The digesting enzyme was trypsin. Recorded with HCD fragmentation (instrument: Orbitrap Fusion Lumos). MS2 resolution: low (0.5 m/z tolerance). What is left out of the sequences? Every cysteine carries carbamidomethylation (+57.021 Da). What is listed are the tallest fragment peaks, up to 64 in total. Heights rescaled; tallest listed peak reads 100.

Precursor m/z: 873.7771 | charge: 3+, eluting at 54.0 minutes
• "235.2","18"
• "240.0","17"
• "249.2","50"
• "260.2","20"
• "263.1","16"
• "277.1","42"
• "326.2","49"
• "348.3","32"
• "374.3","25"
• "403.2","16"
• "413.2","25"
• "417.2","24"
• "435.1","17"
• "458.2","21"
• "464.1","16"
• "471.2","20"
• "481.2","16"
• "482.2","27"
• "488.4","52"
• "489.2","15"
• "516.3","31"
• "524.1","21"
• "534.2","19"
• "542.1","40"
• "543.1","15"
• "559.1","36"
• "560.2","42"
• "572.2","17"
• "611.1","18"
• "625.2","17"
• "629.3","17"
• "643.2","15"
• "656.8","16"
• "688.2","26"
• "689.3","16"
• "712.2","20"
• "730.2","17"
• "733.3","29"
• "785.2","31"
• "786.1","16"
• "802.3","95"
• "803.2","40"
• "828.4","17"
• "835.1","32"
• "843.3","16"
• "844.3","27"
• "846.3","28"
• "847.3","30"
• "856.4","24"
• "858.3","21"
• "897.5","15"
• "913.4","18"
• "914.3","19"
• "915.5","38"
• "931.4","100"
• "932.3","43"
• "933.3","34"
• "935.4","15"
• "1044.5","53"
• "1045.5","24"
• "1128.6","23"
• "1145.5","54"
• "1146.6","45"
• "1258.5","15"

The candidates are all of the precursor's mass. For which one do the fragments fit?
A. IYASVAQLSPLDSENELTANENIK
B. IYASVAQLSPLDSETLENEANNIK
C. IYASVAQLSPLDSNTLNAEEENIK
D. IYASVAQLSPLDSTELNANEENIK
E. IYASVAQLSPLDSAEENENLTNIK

Candidate B. Matching the b and y ions to the spectrum gives 14 for A, 18 for B, 11 for C, 13 for D and 11 for E.

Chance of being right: 0.99
Interpreted peaks: y2+ at 260.2; y3+ at 374.3; y4+ at 488.4; y5+ at 559.1; y6+ at 688.2; y7+ at 802.3; y8+ at 931.4; y9+ at 1044.5; y10+ at 1145.5; b2+ at 277.1; b4+ at 435.1; b5+ at 534.2; b7+ at 733.3; b8+ at 846.3; b12+ at 1258.5; y4-NH3+ at 471.2; y8-H2O+ at 913.4; y8-NH3+ at 914.3; b4-H2O+ at 417.2; b8-H2O+ at 828.4; a2+ at 249.2; y4+ iso1 at 489.2; y7+ iso1 at 803.2; y8+ iso1 at 932.3; y9+ iso1 at 1045.5; y10+ iso1 at 1146.6